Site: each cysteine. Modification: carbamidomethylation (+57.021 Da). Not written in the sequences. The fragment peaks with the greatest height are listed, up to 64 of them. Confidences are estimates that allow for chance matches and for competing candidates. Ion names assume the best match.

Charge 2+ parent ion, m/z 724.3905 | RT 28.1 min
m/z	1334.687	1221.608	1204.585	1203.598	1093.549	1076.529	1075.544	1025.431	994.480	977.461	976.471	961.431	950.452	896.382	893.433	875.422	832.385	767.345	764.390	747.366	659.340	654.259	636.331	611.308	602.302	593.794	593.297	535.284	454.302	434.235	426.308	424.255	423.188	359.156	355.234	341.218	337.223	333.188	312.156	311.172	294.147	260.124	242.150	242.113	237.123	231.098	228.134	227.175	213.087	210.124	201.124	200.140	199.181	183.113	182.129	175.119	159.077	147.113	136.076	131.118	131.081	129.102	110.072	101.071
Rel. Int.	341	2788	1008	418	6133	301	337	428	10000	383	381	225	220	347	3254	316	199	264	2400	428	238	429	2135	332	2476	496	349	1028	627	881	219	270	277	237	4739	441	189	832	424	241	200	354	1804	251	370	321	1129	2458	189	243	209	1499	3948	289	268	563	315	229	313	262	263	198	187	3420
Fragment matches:
175.119: y1+
333.188: y3+
434.235: y4+
535.284: y5+
636.331: y6+
764.390: y7+
893.433: y8+
994.480: y9+
1093.549: y10+
1221.608: y11+
611.308: y11++
1334.687: y12+
227.175: b2+
355.234: b3+
454.302: b4+
747.366: y7-NH3+
875.422: y8-H2O+
976.471: y9-H2O+
977.461: y9-NH3+
1075.544: y10-H2O+
1076.529: y10-NH3+
1203.598: y11-H2O+
1204.585: y11-NH3+
602.302: y11-H2O++
659.340: y12-NH3++
337.223: b3-H2O+
199.181: a2+
426.308: a4+
183.113: int. VT-H2O
200.140: int. QV-CO
201.124: int. VT
213.087: int. TE-H2O
228.134: int. QV
231.098: int. TE
242.150: int. LQ
341.218: int. LQV
359.156: int. TEQ
101.071: immonium Q
Proposed sequence: ILQVTEQTTTGTR
Probability correct: 0.99
Modifications: none; Mass error: -0.9 ppm; Explained intensity: 89%; Organism: Cupriavidus necator; Residues the ladder does not order: G11-T12
Looks chimeric with: SATYEEICAEM[Oxidation]K/2 at m/z 724.31, with y1+ 147.113, b2+ 159.077, b3+ 260.124, y2+ 294.147, b4+ 423.188, y5+ 654.259, y6+ 767.345, y7+ 896.382, b9+ 1025.431

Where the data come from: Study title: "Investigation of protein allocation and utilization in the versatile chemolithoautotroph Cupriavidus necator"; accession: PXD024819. This sample is of Cupriavidus necator H16 origin. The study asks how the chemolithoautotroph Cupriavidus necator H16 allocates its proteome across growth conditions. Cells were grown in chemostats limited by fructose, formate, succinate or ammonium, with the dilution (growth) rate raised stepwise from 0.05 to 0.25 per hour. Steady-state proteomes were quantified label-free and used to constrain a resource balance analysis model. Recorded for this sample: strain: H16 (DSM 428); genome: GCA_000009285.2; material: whole cells; setting: chemostat steady state; medium: minimal medium, ammonium limitation (fructose carbon source); dilution rate: 0.20 per hour. The sample was digested using trypsin. The mass spectrometer used was Q Exactive HF, with HCD as the fragmentation method.